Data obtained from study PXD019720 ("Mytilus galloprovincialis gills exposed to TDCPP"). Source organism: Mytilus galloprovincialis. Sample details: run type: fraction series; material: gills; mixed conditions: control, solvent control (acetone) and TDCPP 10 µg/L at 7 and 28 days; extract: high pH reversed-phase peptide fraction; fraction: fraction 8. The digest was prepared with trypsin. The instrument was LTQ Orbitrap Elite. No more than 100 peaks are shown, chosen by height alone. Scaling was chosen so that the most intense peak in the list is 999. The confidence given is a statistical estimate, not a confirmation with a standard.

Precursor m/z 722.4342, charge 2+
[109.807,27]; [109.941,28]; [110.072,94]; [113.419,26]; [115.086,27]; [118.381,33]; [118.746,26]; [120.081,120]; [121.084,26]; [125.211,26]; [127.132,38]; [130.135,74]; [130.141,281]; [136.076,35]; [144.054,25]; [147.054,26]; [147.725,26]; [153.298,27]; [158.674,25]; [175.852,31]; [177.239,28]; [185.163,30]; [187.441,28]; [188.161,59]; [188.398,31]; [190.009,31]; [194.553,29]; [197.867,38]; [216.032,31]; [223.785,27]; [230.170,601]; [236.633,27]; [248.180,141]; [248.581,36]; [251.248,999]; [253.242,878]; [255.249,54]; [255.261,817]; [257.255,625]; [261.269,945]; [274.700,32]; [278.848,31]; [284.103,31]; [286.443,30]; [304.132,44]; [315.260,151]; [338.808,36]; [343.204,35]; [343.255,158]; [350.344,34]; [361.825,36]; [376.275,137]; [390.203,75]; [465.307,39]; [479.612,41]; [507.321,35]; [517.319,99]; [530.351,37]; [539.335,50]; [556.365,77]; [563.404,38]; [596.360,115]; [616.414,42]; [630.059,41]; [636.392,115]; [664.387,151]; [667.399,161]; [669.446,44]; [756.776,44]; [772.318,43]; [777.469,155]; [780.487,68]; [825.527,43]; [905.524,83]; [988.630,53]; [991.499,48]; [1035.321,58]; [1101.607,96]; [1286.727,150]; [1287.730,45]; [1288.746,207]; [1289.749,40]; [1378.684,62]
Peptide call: [+229.1629]-LSSFIAGYK[+229.1629] [very strong]
Modifications: a TMT 6/10/11-plex tag on the N-terminus and a TMT 6/10/11-plex tag on K9; Calculated mass: 1442.8539 Da; Mass error: -0.0 ppm; Share of listed intensity explained: 28%; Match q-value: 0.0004; Protein's organism: Mytilus galloprovincialis; Measured neutral mass: 1442.854 Da; Residues the ladder does not order: none
Ion assignments:
120.081,immonium F
121.084,immonium F M+1
127.132,reporter
130.135,reporter
130.141,reporter
136.076,immonium Y
230.170,cleaved tag
315.260,a1
343.255,b1
376.275,y1
517.319,b3
539.335,y2
596.360,y3
636.392,a4
664.387,b4
667.399,y4
777.469,b5
780.487,y5
905.524,b7
1101.607,y8